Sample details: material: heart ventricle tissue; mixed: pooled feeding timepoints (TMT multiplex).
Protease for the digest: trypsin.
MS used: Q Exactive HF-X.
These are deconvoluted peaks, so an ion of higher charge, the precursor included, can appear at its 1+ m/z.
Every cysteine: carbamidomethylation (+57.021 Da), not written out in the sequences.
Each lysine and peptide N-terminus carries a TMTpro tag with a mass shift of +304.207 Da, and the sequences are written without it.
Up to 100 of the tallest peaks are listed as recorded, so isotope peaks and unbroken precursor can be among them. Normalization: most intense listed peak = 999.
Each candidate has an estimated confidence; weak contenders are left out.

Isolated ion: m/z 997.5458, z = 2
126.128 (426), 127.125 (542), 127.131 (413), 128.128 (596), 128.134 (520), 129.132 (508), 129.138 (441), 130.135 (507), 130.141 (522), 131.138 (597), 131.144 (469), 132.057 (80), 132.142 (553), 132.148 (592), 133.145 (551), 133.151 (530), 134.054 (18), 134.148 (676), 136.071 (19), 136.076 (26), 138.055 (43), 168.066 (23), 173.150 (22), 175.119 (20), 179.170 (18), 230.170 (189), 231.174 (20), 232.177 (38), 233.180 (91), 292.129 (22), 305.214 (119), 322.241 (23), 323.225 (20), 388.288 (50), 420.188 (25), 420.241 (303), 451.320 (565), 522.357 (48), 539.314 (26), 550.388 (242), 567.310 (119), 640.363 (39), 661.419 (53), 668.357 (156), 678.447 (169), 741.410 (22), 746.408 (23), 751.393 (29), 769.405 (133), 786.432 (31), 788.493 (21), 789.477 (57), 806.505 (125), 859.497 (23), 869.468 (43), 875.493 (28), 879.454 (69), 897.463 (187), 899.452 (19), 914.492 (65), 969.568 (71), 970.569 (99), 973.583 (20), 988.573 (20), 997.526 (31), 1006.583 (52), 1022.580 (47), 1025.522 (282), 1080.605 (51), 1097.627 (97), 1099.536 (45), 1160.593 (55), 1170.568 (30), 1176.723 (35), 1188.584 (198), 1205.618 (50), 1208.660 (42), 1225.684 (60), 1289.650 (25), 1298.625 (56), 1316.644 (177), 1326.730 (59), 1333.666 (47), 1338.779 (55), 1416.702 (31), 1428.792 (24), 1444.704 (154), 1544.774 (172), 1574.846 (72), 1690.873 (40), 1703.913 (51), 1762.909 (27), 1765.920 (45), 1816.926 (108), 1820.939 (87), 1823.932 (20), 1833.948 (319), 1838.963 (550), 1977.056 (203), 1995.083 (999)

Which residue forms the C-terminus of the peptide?
That is lysine (K).

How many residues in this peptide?
Length: 11 residues.

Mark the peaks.
451.32 -> y1, 550.39 -> y2, 678.45 -> y3, 806.51 -> y4, 969.57 -> y5, 1097.63 -> y6, 1225.68 -> y7, 1326.73 -> y8, 1574.85 -> y10, 420.24 -> b1, 567.31 -> b2, 668.36 -> b3, 769.41 -> b4, 897.46 -> b5, 1025.52 -> b6, 1188.58 -> b7, 1316.64 -> b8, 1444.70 -> b9, 661.42 -> y3-NH3, 788.49 -> y4-H2O, 789.48 -> y4-NH3, 1080.61 -> y6-NH3, 1208.66 -> y7-NH3, 751.39 -> b4-H2O, 879.45 -> b5-H2O, 1170.57 -> b7-H2O, 1298.63 -> b8-H2O, 539.31 -> a2, 640.36 -> a3, 741.41 -> a4, 869.47 -> a5, 997.53 -> a6, 1160.59 -> a7, 1416.70 -> a9, 292.13 -> internal QY, 420.19 -> internal QQY, 136.08 -> immonium Y, 305.21 -> intact tag, 126.13 -> tag reporter, 127.13 -> tag reporter, 127.13 -> tag reporter, 128.13 -> tag reporter, 128.13 -> tag reporter, 129.13 -> tag reporter, 129.14 -> tag reporter, 130.14 -> tag reporter, 130.14 -> tag reporter, 131.14 -> tag reporter, 131.14 -> tag reporter, 132.14 -> tag reporter, 132.15 -> tag reporter, 133.15 -> tag reporter, 133.15 -> tag reporter, 134.15 -> tag reporter

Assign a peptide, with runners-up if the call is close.
  DFTTQQYQQVK (confidence 99%)

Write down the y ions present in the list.
y1, y2, y3, y4, y5, y6, y7, y8 and y10.

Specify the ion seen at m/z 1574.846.
m/z 1574.846 is y10: the last 10 residues (FTTQQYQQVK), charge 1+.

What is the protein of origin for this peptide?
Uncharacterized protein LOC103050372 (LOC103050372, A0A9F2NQG5), residues 459 to 469.